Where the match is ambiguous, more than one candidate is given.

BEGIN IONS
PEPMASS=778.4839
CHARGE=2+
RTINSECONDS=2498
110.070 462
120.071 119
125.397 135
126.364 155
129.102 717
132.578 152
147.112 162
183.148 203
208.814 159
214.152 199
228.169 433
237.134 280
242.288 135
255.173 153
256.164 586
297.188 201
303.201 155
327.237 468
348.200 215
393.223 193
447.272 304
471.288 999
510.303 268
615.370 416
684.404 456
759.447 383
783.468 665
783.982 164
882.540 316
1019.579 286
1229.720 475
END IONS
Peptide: VKVPIHVVGGVPAGVK
Confidence: secure, 99%
Modifications: none; Molecular formula: C73H126N20O17; Calculated mass: 1554.9610 Da; Cleavages seen: 9 of 15; Taxon: Nitrospira moscoviensis; Measured neutral mass: 1554.953 Da; Order not shown by the fragments: V1-K2, P4-I5, G9-V11, P12-A13, G14-V15
Peak annotations:
110.07,H immonium
129.10,y1-H2O
147.11,y1
228.17,b2
237.13,int(HV)
256.16,int(VVG)
303.20,y3
327.24,b3
348.20,int(PIH)
393.22,int(HVVG)
447.27,int(VPIH)
471.29,y5
510.30,y11^2+
615.37,y13^2+
684.40,y8
783.47,y9
882.54,y10
1019.58,y11
1229.72,y13

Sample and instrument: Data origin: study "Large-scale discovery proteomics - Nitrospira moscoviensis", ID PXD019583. The origin of the sample is Nitrospira moscoviensis. The sample: run type: fraction series; strain: M-1; genome: NZ_CP011801.1; material: cells; medium: NOB mineral salts medium with nitrite; setting: membrane bioreactor, steady state; extract: soluble protein fraction, high pH reversed-phase fractionated; fraction: high pH fraction 7. The proteins had been digested by trypsin. MS used: Q Exactive.